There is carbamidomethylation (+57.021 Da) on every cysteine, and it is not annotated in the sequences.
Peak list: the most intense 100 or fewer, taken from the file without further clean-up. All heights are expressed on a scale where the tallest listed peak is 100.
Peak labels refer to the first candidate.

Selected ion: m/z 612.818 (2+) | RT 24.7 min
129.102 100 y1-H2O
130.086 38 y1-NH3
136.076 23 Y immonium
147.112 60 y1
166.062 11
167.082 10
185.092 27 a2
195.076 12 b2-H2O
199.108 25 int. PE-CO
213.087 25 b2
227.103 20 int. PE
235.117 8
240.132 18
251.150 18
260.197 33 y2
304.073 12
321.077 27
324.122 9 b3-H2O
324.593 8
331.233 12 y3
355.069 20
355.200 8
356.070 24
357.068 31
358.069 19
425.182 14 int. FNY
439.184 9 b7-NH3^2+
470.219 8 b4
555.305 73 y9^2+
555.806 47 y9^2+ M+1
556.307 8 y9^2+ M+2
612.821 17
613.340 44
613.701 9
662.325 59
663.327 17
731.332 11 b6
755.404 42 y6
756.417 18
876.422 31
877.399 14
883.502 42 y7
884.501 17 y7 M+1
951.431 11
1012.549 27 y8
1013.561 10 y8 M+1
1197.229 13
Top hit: DPEKFNYALK
Chance of being right: 99%
PTMs: none; Elemental formula: C57H85N13O17; Monoisotopic mass: 1223.6186 Da; Share of listed intensity explained: 61%; Cleavages seen: 8 of 9; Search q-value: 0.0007; Measured neutral mass: 1223.621 Da; Stretches of unproven order: F5-N6

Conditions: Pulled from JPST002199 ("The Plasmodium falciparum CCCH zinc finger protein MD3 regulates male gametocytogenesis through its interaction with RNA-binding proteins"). Sample conditions: organism: Plasmodium falciparum. The digestion used trypsin. Note that fragmentation was by HCD.